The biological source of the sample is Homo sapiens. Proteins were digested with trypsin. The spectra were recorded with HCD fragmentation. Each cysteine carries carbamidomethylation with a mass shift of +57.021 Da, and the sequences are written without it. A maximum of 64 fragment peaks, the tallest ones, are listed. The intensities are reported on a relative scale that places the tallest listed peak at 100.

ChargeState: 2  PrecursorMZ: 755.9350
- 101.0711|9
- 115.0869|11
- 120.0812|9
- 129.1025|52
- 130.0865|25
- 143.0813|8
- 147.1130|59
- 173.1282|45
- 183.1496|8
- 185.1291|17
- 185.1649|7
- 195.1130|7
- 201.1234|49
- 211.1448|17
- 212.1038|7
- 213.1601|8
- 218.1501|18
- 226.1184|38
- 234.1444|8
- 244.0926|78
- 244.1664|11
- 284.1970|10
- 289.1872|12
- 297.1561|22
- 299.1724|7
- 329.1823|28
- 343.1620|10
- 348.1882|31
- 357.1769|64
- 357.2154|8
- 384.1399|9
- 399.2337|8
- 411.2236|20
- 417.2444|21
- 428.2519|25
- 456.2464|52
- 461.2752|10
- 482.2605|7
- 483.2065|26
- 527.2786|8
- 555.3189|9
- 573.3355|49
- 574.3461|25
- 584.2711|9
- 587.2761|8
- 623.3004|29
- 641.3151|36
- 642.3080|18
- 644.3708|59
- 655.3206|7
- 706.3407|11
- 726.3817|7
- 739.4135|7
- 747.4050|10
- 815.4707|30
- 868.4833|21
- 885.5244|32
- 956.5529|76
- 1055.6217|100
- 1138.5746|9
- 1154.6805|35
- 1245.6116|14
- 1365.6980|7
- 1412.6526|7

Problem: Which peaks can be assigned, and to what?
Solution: 101.07 imm(Q); 115.09 int(AA-CO); 129.10 y1-H2O; 130.09 y1-NH3; 143.08 int(AA); 147.11 y1; 185.13 int(AL); 185.16 int(LV-CO); 201.12 y2-NH3; 213.16 int(LV); 218.15 y2; 244.09 b3; 284.20 int(ALV); 289.19 y3; 299.17 int(VAQ); 329.18 a4; 357.18 b4; 399.23 y4-H2O; 417.24 y4; 428.25 a5; 456.25 b5; 555.32 b6; 573.34 y6; 644.37 y7; 868.48 y9-NH3; 956.55 y10; 1055.62 y11; 1154.68 y12

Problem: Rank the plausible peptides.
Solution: GDALVVAQLAGVQAAK, 99%

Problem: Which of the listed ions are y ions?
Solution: y1, y2, y3, y4, y6, y7, y10, y11 and y12.

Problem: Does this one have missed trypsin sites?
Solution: Missed cleavages: none.

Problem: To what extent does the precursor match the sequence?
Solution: Error in ppm: +2.6 (calculated m/z 755.9330).

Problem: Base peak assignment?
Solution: Ion: y11. m/z: 1055.6217. Corresponds to the last 11 residues (VAQLAGVQAAK), charge 1+.